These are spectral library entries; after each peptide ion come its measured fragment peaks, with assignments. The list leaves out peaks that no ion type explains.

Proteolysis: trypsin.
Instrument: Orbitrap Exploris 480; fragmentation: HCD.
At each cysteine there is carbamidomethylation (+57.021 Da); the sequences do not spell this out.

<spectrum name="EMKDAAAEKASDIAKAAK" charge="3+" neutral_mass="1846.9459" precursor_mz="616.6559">
<mass_to_charge>102.0549 129.1022 130.0863 145.0970 147.1128 201.1234 218.1496 229.1170 233.0948 289.1864 437.7528 486.1978 488.3176 501.8008 514.2462 529.9642 573.6448 601.4051 610.6523 628.2736 637.3617 672.8796 699.3126 730.3914 794.4403 803.4681 828.3513 846.3698 851.4194 874.4984 956.4493</mass_to_charge>
<ab>20 79 4 13 9 4 5 3 9 5 4 4 3 5 7 7 5 5 100 4 5 6 4 16 15 14 7 4 4 17 5</ab>
<ion>"a1+" "y1-H2O+" "y1-NH3+" "y3++" "y1+" "y2-NH3+" "y2+" "int DI" "a2+" "y3+" "y9++" "b4-H2O+" "y5+" "y10++" "b10-H2O++" "y16+++" "y17+++" "y6+" "precursor-H2O+++" "b6-H2O+" "y13++" "y14++" "b7-H2O+" "y15++" "y16++" "y8+" "b8-H2O+" "b8+" "b17++" "y9+" "b9-H2O+"</ion>
</spectrum>
Reliability: almost certain

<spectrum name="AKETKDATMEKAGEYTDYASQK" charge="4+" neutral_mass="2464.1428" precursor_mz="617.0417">
<mass_to_charge>101.0709 102.0550 129.0663 129.1022 130.0867 136.0757 147.1127 200.1390 217.0814 258.1445 329.1816 362.2030 433.2406 551.9295 596.3041 612.5359 612.7894 613.0412 623.9524 711.3307 737.3511 745.8654 810.8635 811.3688 812.3765 827.3945 861.3937 935.4303 954.4249 975.4444</mass_to_charge>
<ab>11 23 5 100 4 59 10 12 7 5 4 15 19 4 25 11 16 17 6 32 5 18 6 11 20 13 6 19 4 8</ab>
<ion>"imm Q" "imm E" "int AG" "y1-H2O+" "y1-NH3+" "imm Y" "y1+" "b2+" "int TD" "y2-NH3+" "b3+" "y3+" "y4+" "b15+++" "y5+" "precursor-H2O++++" "precursor-NH3++++" "precursor-NH3++++ isotope" "b17+++" "y6+" "b14-NH3++" "b14++" "y14++" "y14++ isotope" "y7+" "b15++" "y15++" "b17++" "y17++" "y8+"</ion>
</spectrum>
Reliability: almost certain